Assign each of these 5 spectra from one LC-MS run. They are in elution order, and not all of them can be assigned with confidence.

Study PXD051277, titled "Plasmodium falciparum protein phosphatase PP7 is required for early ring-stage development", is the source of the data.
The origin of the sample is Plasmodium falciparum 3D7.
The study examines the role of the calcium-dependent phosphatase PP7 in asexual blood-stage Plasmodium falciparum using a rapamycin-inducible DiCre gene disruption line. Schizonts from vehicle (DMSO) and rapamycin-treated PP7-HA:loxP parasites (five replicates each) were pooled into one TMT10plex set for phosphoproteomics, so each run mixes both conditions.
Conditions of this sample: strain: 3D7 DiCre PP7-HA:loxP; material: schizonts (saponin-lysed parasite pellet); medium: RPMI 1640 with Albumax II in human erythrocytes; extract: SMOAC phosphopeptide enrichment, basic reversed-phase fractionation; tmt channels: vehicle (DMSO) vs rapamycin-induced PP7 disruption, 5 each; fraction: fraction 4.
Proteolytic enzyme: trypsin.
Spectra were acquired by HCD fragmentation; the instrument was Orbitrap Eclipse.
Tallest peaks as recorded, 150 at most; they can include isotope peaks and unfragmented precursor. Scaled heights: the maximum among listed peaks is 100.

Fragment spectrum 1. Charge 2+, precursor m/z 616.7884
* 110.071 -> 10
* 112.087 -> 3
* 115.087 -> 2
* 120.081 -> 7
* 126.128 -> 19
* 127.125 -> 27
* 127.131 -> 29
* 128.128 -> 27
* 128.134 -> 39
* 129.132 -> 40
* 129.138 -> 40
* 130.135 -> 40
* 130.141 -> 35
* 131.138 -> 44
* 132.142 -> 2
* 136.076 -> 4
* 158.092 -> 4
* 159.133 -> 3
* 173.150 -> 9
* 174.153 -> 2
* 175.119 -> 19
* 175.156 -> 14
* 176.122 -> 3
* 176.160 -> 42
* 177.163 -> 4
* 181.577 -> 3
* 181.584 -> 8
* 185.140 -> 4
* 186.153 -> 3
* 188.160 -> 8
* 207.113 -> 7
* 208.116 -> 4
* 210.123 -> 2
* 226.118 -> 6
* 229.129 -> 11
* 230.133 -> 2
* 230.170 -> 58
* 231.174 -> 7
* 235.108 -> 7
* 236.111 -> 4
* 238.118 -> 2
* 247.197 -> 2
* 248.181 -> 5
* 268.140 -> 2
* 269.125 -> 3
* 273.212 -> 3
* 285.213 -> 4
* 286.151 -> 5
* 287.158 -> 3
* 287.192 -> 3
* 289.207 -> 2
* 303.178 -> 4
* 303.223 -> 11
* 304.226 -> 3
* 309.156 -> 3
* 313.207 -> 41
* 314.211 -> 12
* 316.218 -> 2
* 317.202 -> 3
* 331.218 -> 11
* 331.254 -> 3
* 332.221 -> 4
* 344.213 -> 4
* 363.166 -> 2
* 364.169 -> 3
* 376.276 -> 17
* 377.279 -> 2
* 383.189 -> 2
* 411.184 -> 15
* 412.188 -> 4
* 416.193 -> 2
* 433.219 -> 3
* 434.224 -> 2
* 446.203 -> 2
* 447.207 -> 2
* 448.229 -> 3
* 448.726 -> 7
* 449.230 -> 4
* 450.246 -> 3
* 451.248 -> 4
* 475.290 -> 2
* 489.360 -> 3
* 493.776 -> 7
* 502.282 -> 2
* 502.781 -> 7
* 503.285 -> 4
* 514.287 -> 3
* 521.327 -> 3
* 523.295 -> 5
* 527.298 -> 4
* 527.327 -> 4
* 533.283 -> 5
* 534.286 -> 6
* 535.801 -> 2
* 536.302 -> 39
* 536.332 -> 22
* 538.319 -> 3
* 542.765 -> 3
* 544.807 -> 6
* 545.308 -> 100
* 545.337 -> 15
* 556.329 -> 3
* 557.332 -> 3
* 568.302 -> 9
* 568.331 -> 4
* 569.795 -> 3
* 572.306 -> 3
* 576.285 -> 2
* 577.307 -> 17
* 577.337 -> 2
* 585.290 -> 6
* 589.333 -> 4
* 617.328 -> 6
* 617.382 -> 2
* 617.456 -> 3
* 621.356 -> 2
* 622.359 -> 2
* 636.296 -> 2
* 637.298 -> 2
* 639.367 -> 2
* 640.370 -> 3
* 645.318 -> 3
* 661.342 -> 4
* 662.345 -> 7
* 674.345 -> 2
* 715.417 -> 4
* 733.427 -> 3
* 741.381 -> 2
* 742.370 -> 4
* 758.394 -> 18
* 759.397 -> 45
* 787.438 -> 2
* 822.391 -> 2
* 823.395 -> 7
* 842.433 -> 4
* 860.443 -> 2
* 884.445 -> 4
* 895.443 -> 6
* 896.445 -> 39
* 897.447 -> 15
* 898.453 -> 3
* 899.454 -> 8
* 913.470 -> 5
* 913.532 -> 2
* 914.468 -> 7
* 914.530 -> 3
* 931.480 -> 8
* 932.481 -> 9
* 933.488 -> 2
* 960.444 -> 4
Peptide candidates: {"[+229.1629]-T[+79.9663]PQM[+15.9949]FQR": "fairly confident"}
Elemental formula: C47[13C]4H83N13[15N]O17PS | Calculated mass: 1231.5623 Da | Error: -0.1 ppm | Organism: Plasmodium falciparum | Precursor neutral mass: 1231.562 Da
Assignments: 112.087 is immonium R-NH3, 120.081 is immonium F, 126.128 is reporter, 127.125 is reporter, 127.131 is reporter, 128.128 is reporter, 128.134 is reporter, 129.132 is reporter, 129.138 is reporter, 130.135 is reporter, 130.141 is reporter, 131.138 is reporter, 132.142 is reporter isotope, 158.092 is y1-NH3, 175.119 is y1, 176.122 is y1 isotope, 230.170 is whole tag, 231.174 is whole tag isotope, 286.151 is y2-NH3, 303.178 is y2, 383.189 is a1, 411.184 is b1, 412.188 is b1 isotope, 433.219 is y3-NH3, 450.246 is y3, 533.283 is y4-CH4SO, 538.319 is b3-H3PO4, 636.296 is b3, 661.342 is y5-CH4SO, 758.394 is y6-CH4SO, 822.391 is y6

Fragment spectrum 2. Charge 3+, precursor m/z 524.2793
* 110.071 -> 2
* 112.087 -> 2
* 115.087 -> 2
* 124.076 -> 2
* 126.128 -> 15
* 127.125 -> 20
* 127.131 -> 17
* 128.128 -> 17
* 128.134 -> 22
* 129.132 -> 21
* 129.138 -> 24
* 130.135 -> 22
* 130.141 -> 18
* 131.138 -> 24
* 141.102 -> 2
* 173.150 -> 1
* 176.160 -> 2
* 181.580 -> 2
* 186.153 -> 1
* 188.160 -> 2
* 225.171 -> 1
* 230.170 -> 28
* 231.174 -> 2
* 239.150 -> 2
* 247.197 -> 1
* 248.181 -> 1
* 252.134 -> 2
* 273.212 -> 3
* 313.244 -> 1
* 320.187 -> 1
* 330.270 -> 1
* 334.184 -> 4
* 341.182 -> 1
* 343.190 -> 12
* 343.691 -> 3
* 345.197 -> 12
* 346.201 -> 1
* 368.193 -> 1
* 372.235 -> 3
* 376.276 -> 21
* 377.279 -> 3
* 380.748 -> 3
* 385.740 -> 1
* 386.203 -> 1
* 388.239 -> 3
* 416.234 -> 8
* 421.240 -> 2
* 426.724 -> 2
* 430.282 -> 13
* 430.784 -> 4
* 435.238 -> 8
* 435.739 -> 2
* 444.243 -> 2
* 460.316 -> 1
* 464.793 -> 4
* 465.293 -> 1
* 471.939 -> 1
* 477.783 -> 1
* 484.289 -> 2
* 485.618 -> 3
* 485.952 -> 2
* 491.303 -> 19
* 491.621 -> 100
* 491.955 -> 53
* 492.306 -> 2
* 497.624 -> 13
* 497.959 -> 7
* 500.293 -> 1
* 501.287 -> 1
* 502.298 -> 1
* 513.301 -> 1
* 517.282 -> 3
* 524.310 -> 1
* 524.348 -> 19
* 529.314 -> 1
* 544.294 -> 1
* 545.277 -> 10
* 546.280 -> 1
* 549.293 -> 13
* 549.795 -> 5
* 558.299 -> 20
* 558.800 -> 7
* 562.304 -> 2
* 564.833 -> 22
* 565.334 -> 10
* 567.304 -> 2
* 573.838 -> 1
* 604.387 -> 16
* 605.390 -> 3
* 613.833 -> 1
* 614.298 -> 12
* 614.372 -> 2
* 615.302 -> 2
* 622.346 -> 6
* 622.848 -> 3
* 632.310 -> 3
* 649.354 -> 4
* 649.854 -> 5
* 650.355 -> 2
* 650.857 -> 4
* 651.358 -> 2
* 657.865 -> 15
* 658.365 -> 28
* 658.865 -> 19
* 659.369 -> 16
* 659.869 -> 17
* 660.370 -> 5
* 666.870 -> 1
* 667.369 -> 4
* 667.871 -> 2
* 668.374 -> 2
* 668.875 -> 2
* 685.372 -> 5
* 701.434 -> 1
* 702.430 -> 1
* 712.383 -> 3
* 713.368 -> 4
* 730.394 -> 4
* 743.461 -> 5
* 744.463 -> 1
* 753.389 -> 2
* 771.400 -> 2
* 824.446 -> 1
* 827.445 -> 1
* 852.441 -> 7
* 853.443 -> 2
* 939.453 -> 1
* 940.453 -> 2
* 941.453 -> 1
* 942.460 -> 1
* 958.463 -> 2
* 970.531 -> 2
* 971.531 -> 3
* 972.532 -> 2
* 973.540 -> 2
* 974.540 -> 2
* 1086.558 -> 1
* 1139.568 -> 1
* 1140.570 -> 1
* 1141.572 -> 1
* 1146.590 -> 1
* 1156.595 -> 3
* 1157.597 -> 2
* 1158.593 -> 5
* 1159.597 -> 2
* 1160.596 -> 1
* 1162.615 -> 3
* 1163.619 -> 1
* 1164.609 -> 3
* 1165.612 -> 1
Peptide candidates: {"[+229.1629]-DAES[+79.9663]VRIDK[+229.1629]": "confident"}
Elemental formula: C58[13C]8H114N15[15N]2O24P | Calculated mass: 1569.8169 Da | Error: -0.5 ppm | Organism: Plasmodium falciparum | Precursor neutral mass: 1569.816 Da
Assignments: 112.087 is immonium R-NH3, 126.128 is reporter, 127.125 is reporter, 127.131 is reporter, 128.128 is reporter, 128.134 is reporter, 129.132 is reporter, 129.138 is reporter, 130.135 is reporter, 130.141 is reporter, 131.138 is reporter, 230.170 is whole tag, 231.174 is whole tag isotope, 345.197 is b1, 346.201 is b1 isotope, 372.235 is y4-NH3²⁺, 376.276 is y1, 377.279 is y1 isotope, 380.748 is y4²⁺, 388.239 is a2, 416.234 is b2, 430.282 is y5²⁺, 430.784 is y5²⁺ isotope, 435.238 is b6-H3PO4²⁺, 435.739 is b6-H3PO4²⁺ isotope, 464.793 is y6-H3PO4²⁺, 465.293 is y6-H3PO4²⁺ isotope, 484.289 is internal VRID, 491.303 is y2, 491.621 is precursor-H3PO4³⁺, 491.955 is precursor-H3PO4³⁺ isotope, 492.306 is y2 isotope, 517.282 is a3, 529.314 is y7-H3PO4²⁺, 545.277 is b3, 546.280 is b3 isotope, 549.293 is b8-H3PO4²⁺, 549.795 is b8-H3PO4²⁺ isotope, 564.833 is y8-H3PO4²⁺, 565.334 is y8-H3PO4²⁺ isotope, 604.387 is y3, 605.390 is y3 isotope, 614.298 is b4-H3PO4, 615.302 is b4-H3PO4 isotope, 713.368 is b5-H3PO4, 743.461 is y4-NH3, 744.463 is y4-NH3 isotope

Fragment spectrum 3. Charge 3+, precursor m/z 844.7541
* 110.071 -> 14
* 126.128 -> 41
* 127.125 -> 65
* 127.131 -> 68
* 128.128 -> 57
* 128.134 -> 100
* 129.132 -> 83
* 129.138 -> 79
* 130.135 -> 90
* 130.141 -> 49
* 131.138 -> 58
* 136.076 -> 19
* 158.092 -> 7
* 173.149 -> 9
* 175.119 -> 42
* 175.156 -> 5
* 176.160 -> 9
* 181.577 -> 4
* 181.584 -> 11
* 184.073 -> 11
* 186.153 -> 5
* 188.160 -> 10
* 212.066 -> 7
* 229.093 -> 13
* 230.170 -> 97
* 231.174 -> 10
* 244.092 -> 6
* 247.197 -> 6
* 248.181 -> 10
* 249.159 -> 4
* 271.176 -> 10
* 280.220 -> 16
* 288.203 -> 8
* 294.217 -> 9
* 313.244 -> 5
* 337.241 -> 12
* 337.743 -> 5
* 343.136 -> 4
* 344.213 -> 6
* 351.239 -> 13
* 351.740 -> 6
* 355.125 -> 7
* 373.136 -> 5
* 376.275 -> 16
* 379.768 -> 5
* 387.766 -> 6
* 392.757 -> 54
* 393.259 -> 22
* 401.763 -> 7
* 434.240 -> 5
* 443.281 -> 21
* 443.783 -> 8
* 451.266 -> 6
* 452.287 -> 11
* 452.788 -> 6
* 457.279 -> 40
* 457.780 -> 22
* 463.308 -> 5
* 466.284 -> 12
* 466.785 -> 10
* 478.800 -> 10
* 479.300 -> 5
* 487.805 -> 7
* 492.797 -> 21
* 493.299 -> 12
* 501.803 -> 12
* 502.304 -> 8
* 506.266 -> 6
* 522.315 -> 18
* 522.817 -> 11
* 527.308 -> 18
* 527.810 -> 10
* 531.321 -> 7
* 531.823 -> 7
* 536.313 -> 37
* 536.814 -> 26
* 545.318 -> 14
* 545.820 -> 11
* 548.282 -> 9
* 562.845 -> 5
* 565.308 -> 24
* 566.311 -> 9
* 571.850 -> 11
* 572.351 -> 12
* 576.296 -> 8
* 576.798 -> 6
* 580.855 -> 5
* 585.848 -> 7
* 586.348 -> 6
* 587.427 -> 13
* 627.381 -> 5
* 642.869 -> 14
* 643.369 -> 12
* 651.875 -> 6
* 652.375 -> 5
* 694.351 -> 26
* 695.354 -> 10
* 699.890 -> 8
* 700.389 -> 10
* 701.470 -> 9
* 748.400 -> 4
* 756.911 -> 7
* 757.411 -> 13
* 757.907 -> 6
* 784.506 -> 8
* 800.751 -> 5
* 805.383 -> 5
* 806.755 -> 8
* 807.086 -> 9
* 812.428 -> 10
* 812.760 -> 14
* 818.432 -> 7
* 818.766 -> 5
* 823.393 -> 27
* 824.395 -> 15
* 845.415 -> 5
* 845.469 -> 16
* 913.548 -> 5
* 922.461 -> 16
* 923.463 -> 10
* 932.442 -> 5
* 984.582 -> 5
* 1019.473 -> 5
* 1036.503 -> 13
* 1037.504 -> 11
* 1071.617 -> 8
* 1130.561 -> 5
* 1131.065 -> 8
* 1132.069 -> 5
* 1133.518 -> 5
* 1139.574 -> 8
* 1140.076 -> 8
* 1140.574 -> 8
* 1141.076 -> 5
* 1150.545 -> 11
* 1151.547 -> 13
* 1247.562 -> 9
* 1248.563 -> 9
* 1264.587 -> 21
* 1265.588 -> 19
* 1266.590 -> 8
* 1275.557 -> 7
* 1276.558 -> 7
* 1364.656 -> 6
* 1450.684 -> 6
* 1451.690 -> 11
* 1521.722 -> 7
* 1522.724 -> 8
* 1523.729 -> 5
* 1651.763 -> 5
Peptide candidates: {"[+229.1629]-K[+229.1629]NT[+79.9663]EASVNNNVEENYLR": "confident"}
Elemental formula: C98[13C]8H173N28[15N]2O39P | Calculated mass: 2531.2423 Da | Error: -0.7 ppm | Organism: Plasmodium falciparum | Precursor neutral mass: 2531.240 Da
Assignments: 126.128 is reporter, 127.125 is reporter, 127.131 is reporter, 128.128 is reporter, 128.134 is reporter, 129.132 is reporter, 129.138 is reporter, 130.135 is reporter, 130.141 is reporter, 131.138 is reporter, 136.076 is immonium Y, 158.092 is y1-NH3, 175.119 is y1, 229.093 is internal NN, 230.170 is whole tag, 231.174 is whole tag isotope, 244.092 is internal EN, 271.176 is y2-NH3, 288.203 is y2, 294.217 is b1²⁺, 343.136 is internal NNN, 351.239 is b2²⁺, 351.740 is b2²⁺ isotope, 355.125 is internal EEN-H2O, 373.136 is internal EEN, 392.757 is b3-H3PO4²⁺, 393.259 is b3-H3PO4²⁺ isotope, 434.240 is y3-NH3, 451.266 is y3, 457.279 is b4-H3PO4²⁺, 457.780 is b4-H3PO4²⁺ isotope, 492.797 is b5-H3PO4²⁺, 493.299 is b5-H3PO4²⁺ isotope, 506.266 is b4²⁺, 536.313 is b6-H3PO4²⁺, 536.814 is b6-H3PO4²⁺ isotope, 548.282 is y4-NH3, 565.308 is y4, 566.311 is y4 isotope, 576.296 is b6-H2O²⁺, 576.798 is b6-H2O²⁺ isotope, 585.848 is b7-H3PO4²⁺, 586.348 is b7-H3PO4²⁺ isotope, 587.427 is b1, 642.869 is b8-H3PO4²⁺, 643.369 is b8-H3PO4²⁺ isotope, 694.351 is y5, 695.354 is y5 isotope, 699.890 is b9-H3PO4²⁺, 700.389 is b9-H3PO4²⁺ isotope, 701.470 is b2, 756.911 is b10-H3PO4²⁺, 757.411 is b10-H3PO4²⁺ isotope, 757.907 is b10-H3PO4²⁺ 2nd isotope, 784.506 is b3-H3PO4, 805.383 is y6-H2O, 823.393 is y6, 824.395 is y6 isotope, 913.548 is b4-H3PO4, 922.461 is y7, 923.463 is y7 isotope, 984.582 is b5-H3PO4, 1019.473 is y8-NH3, 1036.503 is y8, 1037.504 is y8 isotope, 1071.617 is b6-H3PO4, 1133.518 is y9-NH3, 1150.545 is y9, 1151.547 is y9 isotope, 1247.562 is y10-NH3, 1248.563 is y10-NH3 isotope, 1264.587 is y10, 1265.588 is y10 isotope, 1266.590 is y10 2nd isotope, 1450.684 is y12, 1451.690 is y12 isotope, 1521.722 is y13, 1522.724 is y13 isotope, 1523.729 is y13 2nd isotope

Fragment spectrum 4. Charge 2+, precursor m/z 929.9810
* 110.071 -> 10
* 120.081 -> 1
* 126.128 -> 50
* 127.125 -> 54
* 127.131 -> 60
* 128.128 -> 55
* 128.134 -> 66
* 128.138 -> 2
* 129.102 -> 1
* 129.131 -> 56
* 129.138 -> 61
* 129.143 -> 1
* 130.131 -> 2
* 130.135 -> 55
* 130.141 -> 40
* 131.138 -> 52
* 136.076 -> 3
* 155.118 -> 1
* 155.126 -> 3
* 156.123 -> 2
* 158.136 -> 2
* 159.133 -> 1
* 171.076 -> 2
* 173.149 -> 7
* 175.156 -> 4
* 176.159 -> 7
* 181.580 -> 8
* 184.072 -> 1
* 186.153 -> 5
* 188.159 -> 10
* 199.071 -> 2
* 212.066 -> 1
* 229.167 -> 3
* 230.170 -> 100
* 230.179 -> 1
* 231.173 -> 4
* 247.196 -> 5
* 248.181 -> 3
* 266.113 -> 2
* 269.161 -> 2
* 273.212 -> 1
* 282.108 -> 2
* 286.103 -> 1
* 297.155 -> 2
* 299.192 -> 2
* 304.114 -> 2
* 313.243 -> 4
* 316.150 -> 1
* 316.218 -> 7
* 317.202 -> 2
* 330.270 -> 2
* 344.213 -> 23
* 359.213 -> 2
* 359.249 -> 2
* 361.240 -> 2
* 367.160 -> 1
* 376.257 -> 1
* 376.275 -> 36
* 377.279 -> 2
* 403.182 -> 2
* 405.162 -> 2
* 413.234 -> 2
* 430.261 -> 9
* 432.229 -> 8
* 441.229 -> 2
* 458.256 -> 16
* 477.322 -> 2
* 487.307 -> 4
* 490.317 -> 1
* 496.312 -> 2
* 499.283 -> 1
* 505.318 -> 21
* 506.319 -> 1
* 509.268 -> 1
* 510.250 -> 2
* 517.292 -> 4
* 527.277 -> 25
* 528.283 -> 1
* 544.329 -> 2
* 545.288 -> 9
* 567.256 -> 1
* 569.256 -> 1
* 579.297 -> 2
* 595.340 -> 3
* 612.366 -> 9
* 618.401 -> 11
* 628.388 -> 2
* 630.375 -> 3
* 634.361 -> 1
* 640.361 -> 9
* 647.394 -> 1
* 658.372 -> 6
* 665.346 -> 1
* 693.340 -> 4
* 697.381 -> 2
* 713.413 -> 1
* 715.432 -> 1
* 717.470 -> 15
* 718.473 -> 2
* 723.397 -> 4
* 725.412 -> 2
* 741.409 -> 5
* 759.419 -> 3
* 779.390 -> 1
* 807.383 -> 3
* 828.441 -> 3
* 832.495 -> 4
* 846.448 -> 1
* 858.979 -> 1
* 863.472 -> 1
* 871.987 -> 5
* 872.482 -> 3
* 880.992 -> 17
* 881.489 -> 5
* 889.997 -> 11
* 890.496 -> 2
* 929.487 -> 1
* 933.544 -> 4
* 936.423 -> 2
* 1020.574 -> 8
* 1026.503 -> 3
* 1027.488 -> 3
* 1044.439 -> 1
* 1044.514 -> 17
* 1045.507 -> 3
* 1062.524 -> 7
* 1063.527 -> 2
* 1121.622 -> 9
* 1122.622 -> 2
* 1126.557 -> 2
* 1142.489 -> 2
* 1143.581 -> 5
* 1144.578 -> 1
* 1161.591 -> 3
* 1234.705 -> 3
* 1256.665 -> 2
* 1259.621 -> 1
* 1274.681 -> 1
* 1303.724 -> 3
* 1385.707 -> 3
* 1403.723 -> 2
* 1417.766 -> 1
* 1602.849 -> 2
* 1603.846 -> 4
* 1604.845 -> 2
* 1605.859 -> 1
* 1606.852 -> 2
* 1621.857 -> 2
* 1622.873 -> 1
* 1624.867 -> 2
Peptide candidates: {"[+229.1629]-NNS[+79.9663]ITSTDVIEK[+229.1629]": "leaning", "[+229.1629]-NNSIT[+79.9663]STDVIEK[+229.1629]": "doubtful", "[+229.1629]-NNSITS[+79.9663]TDVIEK[+229.1629]": "doubtful"}
The site of the modification is ambiguous.
Organism: Plasmodium falciparum | Precursor neutral mass: 1857.947 Da
Assignments (first sequence): 126.128 is reporter, 127.125 is reporter, 127.131 is reporter, 128.128 is reporter, 128.134 is reporter, 128.138 is reporter, 129.131 is reporter, 129.138 is reporter, 129.143 is reporter, 130.131 is reporter, 130.135 is reporter, 130.141 is reporter, 131.138 is reporter, 230.170 is whole tag, 231.173 is whole tag isotope, 286.103 is internal STD-H2O, 304.114 is internal STD, 316.150 is internal TDV, 316.218 is a1, 344.213 is b1, 359.249 is y1-NH3, 376.275 is y1, 377.279 is y1 isotope, 403.182 is internal STDV, 405.162 is internal TSTD, 430.261 is a2, 441.229 is b2-NH3, 458.256 is b2, 487.307 is y2-H2O, 505.318 is y2, 506.319 is y2 isotope, 527.277 is b3-H3PO4, 528.283 is b3-H3PO4 isotope, 618.401 is y3, 640.361 is b4-H3PO4, 717.470 is y4, 718.473 is y4 isotope, 741.409 is b5-H3PO4, 828.441 is b6-H3PO4, 832.495 is y5, 880.992 is precursor-H3PO4²⁺, 881.489 is precursor-H3PO4²⁺ isotope, 933.544 is y6, 1020.574 is y7, 1044.514 is b8-H3PO4, 1121.622 is y8, 1122.622 is y8 isotope, 1142.489 is b8, 1143.581 is b9-H3PO4, 1144.578 is b9-H3PO4 isotope, 1234.705 is y9, 1256.665 is b10-H3PO4, 1303.724 is y10-H3PO4, 1385.707 is b11-H3PO4, 1417.766 is y11-H3PO4

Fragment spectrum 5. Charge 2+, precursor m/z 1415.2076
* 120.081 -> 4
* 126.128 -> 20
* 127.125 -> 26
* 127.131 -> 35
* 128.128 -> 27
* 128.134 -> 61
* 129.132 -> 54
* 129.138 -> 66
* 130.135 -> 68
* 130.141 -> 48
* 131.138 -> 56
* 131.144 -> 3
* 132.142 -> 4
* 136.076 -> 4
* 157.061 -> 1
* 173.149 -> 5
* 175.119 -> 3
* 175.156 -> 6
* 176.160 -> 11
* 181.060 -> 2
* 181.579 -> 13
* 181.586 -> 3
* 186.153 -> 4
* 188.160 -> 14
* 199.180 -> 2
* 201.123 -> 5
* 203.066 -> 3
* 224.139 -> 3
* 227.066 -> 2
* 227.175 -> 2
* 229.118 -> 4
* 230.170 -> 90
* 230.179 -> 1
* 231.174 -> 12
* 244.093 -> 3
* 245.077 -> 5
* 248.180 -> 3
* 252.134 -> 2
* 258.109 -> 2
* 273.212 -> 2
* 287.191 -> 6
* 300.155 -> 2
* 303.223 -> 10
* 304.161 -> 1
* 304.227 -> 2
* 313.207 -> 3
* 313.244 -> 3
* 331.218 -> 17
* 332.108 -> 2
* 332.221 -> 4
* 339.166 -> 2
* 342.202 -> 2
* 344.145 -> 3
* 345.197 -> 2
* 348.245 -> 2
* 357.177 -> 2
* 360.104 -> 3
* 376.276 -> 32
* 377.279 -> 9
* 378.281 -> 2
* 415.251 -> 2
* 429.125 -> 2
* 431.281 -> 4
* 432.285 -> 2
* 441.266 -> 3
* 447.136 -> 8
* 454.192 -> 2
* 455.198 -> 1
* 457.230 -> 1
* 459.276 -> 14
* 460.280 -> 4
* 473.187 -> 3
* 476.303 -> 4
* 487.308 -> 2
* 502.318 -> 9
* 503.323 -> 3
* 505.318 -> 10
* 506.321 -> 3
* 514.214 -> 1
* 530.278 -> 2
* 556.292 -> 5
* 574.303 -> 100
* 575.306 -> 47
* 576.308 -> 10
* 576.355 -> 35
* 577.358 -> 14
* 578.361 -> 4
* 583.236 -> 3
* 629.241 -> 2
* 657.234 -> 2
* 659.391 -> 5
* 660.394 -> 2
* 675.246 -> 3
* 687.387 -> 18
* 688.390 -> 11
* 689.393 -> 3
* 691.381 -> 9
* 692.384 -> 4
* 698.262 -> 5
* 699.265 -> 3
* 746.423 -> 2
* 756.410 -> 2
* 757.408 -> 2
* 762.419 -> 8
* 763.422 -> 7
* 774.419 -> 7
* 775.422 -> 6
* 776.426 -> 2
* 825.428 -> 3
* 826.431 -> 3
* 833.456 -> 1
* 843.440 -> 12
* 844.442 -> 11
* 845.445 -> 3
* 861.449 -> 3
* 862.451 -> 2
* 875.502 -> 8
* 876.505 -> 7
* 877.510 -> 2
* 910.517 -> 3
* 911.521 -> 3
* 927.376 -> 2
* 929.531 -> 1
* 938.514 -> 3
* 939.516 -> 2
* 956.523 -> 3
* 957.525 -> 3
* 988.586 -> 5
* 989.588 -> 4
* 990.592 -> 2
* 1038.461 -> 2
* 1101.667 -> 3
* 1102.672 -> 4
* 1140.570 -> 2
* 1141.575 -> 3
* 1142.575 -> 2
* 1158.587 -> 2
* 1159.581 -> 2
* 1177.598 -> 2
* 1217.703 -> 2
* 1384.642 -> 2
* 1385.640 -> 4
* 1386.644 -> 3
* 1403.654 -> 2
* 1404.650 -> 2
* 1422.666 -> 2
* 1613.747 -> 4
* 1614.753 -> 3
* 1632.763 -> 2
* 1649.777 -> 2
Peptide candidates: {"[+229.1629]-TQDISSIS[+79.9663]DEDIDIILADAEK[+229.1629]": "fairly confident", "[+229.1629]-TQDISS[+79.9663]ISDEDIDIILADAEK[+229.1629]": "doubtful"}
The site of the modification is ambiguous.
Elemental formula: C112[13C]8H200N25[15N]2O48P | Calculated mass: 2828.3986 Da | Error: +0.7 ppm | Organism: Plasmodium falciparum | Precursor neutral mass: 2828.401 Da
Assignments (first sequence): 126.128 is reporter, 127.125 is reporter, 127.131 is reporter, 128.128 is reporter, 128.134 is reporter, 129.132 is reporter, 129.138 is reporter, 130.135 is reporter, 130.141 is reporter, 131.138 is reporter, 131.144 is reporter, 132.142 is reporter isotope, 199.180 is internal II-CO, 201.123 is internal IS, 227.066 is internal DE-H2O, 227.175 is internal II, 229.118 is internal DI, 230.170 is whole tag, 231.174 is whole tag isotope, 244.093 is internal QD, 245.077 is internal DE, 258.109 is internal ADA, 300.155 is internal LAD, 303.223 is a1, 304.227 is a1 isotope, 331.218 is b1, 332.221 is b1 isotope, 342.202 is internal IDI, 344.145 is internal DID, 357.177 is internal QDI, 360.104 is internal DED, 376.276 is y1, 377.279 is y1 isotope, 378.281 is y1 2nd isotope, 431.281 is a2, 432.285 is a2 isotope, 441.266 is b2-H2O, 457.230 is internal DIDI, 459.276 is b2, 460.280 is b2 isotope, 473.187 is internal DEDI, 487.308 is y2-H2O, 505.318 is y2, 506.321 is y2 isotope, 556.292 is b3-H2O, 574.303 is b3, 575.306 is b3 isotope, 576.308 is b3 2nd isotope, 576.355 is y3, 577.358 is y3 isotope, 578.361 is y3 2nd isotope, 659.391 is a4, 660.394 is a4 isotope, 687.387 is b4, 688.390 is b4 isotope, 689.393 is b4 2nd isotope, 691.381 is y4, 692.384 is y4 isotope, 746.423 is a5, 756.410 is b5-H2O, 757.408 is b5-H2O isotope, 762.419 is y5, 763.422 is y5 isotope, 774.419 is b5, 775.422 is b5 isotope, 776.426 is b5 2nd isotope, 833.456 is a6, 843.440 is b6-H2O, 844.442 is b6-H2O isotope, 845.445 is b6-H2O 2nd isotope, 861.449 is b6, 862.451 is b6 isotope, 875.502 is y6, 876.505 is y6 isotope, 877.510 is y6 2nd isotope, 956.523 is b7-H2O, 957.525 is b7-H2O isotope, 988.586 is y7, 989.588 is y7 isotope, 990.592 is y7 2nd isotope, 1101.667 is y8, 1102.672 is y8 isotope, 1158.587 is b9-H3PO4, 1159.581 is b9-H3PO4 isotope